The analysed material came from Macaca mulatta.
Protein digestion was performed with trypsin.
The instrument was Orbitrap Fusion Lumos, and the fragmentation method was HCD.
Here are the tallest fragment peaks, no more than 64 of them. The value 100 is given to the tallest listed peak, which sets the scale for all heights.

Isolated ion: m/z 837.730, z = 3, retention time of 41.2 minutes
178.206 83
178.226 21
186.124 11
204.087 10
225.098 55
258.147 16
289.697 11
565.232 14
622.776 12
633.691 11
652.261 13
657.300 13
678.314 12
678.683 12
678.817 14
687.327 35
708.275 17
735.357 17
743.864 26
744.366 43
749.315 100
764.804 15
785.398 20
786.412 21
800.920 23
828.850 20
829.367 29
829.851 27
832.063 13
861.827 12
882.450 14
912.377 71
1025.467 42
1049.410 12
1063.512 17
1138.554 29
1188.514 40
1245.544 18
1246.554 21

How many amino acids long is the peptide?
21 residues long.

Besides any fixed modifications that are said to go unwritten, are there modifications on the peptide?
Yes, it bears carbamidomethylation on C8 and carbamidomethylation on C18.

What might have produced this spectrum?
SHSFRAVC(+57.02)QDGKLIYPSC(+57.02)EEK - 0.99

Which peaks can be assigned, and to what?
186.124 = GK internal; 225.098 = b2; 258.147 = y2-H2O; 565.232 = y4; 652.261 = y5; 678.314 = b12-H2O++; 678.817 = b12-NH3++; 687.327 = b12++; 735.357 = b13-NH3++; 743.864 = b13++; 744.366 = b13++ isotope; 749.315 = y6; 785.398 = b7; 832.063 = prec-NH3+++; 912.377 = y7; 1025.467 = y8; 1138.554 = y9; 1188.514 = b10; 1245.544 = b11; 1246.554 = b11 isotope